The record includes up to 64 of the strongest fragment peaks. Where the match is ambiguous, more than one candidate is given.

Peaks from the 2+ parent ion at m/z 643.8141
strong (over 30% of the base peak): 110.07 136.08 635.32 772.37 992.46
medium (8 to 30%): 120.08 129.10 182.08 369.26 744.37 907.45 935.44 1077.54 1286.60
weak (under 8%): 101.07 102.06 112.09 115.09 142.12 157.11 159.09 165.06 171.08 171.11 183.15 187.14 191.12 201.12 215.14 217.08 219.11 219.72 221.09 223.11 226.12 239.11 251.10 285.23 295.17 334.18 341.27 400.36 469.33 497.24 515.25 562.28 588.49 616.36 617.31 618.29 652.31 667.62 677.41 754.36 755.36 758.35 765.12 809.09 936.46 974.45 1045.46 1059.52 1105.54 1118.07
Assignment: RLYSDHYGLY
Confidence in the match: confident, 99%
Elemental formula: C60H83N15O17
Mass error: +3.5 ppm
Share of listed intensity explained: 72%
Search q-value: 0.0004
Source protein: Sterile alpha motif domain-containing protein 10 (SAMD10, Q9BYL1)
Position in protein: 93-102
Protein's organism: Homo sapiens
Observed mass: 1285.614 Da
Fragment assignments: 110.07 is imm. H, 112.09 is imm. R-NH3, 136.08 is imm. Y, 171.11 is int(GL), 182.08 is y1+, 221.09 is int(YG), 223.11 is int(YS-CO), 251.10 is int(YS), 295.17 is y2+, 334.18 is y3-H2O+, 515.25 is y4+, 617.31 is b5-H2O+, 618.29 is b5-NH3+, 635.32 is b5+, 652.31 is y5+, 754.36 is b6-H2O+, 755.36 is b6-NH3+, 772.37 is b6+, 935.44 is b7+, 974.45 is b8-H2O+, 992.46 is b8+, 1077.54 is a9+, 1105.54 is b9+

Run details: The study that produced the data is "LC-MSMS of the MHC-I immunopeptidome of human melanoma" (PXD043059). The material is from Homo sapiens. Conditions of this sample: extract: MHC class I immunoprecipitated peptides. No protease was used to prepare these peptides. Measured on orbitrap.